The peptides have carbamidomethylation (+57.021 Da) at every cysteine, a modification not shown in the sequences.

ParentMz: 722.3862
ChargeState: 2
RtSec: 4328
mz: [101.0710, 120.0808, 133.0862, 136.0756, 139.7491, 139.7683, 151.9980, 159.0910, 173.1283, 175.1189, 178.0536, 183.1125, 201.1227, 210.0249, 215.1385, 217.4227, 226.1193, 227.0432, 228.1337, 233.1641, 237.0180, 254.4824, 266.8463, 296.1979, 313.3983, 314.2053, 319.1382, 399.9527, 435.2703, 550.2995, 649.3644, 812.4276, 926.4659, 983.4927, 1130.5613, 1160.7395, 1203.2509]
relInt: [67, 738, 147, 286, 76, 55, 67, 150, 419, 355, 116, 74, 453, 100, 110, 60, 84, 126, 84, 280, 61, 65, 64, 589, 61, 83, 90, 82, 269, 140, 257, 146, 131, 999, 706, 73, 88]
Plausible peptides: {"LSLFGNYVDIFR": "near certain"}
Modified residues: none
Formula: C69H102N16O18
Calculated mass: 1442.7558 Da
Intensity explained: 74%
Bonds covered: 9 of 11
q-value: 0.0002
Source protein: Carboxylic ester hydrolase (CEL, A0ABI7Y7X0)
Position in protein: 40-51
Neutral mass: 1442.758 Da
Peak labels:
| m/z | ion |
|---|---|
| 120.08 | immonium F |
| 136.08 | immonium Y |
| 173.13 | a2 |
| 175.12 | y1 |
| 183.11 | b2-H2O |
| 201.12 | b2 |
| 296.20 | b3-H2O |
| 314.21 | b3 |
| 319.14 | internal-FGN |
| 435.27 | y3 |
| 550.30 | y4 |
| 649.36 | y5 |
| 812.43 | y6 |
| 926.47 | y7 |
| 983.49 | y8 |
| 1130.56 | y9 |

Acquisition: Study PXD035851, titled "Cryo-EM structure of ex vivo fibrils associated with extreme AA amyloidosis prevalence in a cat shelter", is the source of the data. This one is from Felis catus. Recorded for this sample: strain: domestic short hair; material: kidney; health: AA amyloidosis with renal failure; setting: animal shelter. Digestion was done with trypsin. Spectra were acquired by HCD fragmentation; the instrument was Q Exactive.